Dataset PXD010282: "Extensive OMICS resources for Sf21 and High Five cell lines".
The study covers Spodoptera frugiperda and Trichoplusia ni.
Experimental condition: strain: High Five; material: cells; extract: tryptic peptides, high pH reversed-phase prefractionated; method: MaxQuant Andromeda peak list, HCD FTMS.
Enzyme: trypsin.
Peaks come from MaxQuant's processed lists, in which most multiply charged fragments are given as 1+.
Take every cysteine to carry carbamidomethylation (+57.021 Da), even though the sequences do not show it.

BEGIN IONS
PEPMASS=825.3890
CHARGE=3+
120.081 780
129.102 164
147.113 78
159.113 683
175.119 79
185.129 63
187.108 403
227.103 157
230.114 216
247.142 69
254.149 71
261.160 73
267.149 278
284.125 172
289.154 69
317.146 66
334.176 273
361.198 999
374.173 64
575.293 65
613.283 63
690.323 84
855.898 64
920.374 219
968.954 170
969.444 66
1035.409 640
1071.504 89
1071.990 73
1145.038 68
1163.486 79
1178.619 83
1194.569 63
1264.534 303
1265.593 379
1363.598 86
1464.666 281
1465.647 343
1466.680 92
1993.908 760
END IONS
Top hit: SVFFGPEFVTVTKN[+0.9840]DDDVDWR
Chance of being right: 99%
Modifications: deamidation on N14
Elemental formula: C113H160N26O37
Protein: NFU1 iron-sulfur cluster scaffold homolog, mitochondrial (LOC113491763, A0A7E5V8Y0)
Protein positions: 111-131
Stretches of unproven order: S1-V2, P6-E7, F8-V9, V18-D19
Assigned peaks:
120.081 immonium F
159.113 a2
175.119 y1
187.108 b2
227.103 internal PE
247.142 internal VF
284.125 internal GPE
334.176 b3
361.198 y2
374.173 internal PEF
575.293 y4
690.323 y5
855.898 y14 2+
920.374 y7
968.954 y16 2+
1035.409 y8
1163.486 y9
1264.534 y10
1363.598 y11
1464.666 y12
1993.908 y17